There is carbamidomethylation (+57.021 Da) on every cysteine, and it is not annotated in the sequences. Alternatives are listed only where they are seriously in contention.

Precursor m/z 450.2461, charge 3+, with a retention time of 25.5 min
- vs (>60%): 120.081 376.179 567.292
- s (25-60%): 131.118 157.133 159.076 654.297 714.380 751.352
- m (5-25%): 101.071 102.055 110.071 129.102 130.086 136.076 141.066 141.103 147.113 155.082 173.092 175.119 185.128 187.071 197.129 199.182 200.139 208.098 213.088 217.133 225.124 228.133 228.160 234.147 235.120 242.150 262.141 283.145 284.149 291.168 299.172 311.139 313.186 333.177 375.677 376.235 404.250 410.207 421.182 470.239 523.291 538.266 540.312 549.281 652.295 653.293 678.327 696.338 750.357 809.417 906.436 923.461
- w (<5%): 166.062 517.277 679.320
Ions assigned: y(1) +K at 147.113 | y(2) +D at 262.141 | y(3) +A at 333.177 | y(4) +H at 470.239 | y(5) +P at 567.292 | y(5)(2+) at 284.149 | y(6) +E at 696.338 | y(7) +L at 809.417 | y(8) +N at 923.461 | b(2) +LQ at 242.150 | b(3) +A at 313.186 | b(5) +LN at 540.312 | y(1)-18 at 129.102 | y(1)-17 at 130.086 | y(5)-18 at 549.281 | y(6)-18 at 678.327 | y(8)-17 at 906.436 | b(2)-17 at 225.124 | b(5)-17 at 523.291 | int ALN at 299.172 | int PHAD at 421.182 | Q immonium at 101.071 | E immonium at 102.055 | H immonium at 110.071
Peptide call: LQALNLEPHADK 99%
Modified residues: none; Molecular formula: C59H97N17O19; Calculated monoisotopic mass: 1347.7147 Da; Precursor error: +1.3 ppm; Intensity explained: 36%; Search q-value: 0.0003; Protein match: ATP binding cassette subfamily A member 14 (ABCA14, F6UX18); Measured neutral mass: 1347.716 Da

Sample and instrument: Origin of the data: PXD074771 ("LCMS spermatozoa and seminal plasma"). In terms of species, the sample is from Equus caballus. Cleavage enzyme: trypsin. The mass spectrometer used was Q Exactive HF, with HCD as the fragmentation method.